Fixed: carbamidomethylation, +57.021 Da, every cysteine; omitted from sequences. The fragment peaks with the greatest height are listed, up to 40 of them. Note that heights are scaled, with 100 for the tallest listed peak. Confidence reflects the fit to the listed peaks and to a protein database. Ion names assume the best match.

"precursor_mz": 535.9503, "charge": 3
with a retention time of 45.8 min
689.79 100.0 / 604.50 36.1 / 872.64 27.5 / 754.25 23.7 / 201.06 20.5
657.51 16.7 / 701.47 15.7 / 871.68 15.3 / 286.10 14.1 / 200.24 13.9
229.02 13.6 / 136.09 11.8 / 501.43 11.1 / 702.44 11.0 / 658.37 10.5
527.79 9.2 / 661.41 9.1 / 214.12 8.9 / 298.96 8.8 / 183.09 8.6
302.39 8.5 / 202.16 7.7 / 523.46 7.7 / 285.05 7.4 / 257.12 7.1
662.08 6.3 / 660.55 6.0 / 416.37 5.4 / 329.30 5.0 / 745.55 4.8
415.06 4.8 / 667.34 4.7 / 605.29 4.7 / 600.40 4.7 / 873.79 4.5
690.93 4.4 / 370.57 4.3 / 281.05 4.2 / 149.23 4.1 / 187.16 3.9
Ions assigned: 136.09: imm Y | 200.24: b_4^2+ | 201.06: a_2 | 214.12: y_2-18 | 229.02: b_2 | 286.10: b_3 | 302.39: y_6^2+ | 416.37: y_8^2+ | 604.50: y_11^2+ | 661.41: b_6 | 689.79: y_13^2+ | 754.25: y_14^2+
Sequence: VEGLYVNLDRGTGGR (high)
Chemical formula: C68H112N22O23
Matched intensity: 54%
Backbone bonds with an ion: 7 of 14
Measured neutral mass: 1604.829 Da

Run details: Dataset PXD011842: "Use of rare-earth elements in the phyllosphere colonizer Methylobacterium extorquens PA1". In terms of species, the sample is from Methylorubrum extorquens PA1. The sample: strain: PA1; material: bacterial cells. Enzyme used for proteolysis: trypsin. Acquisition details: instrument Orbitrap Fusion, fragmentation HCD. The fragment scans are low resolution (about ±0.5 m/z).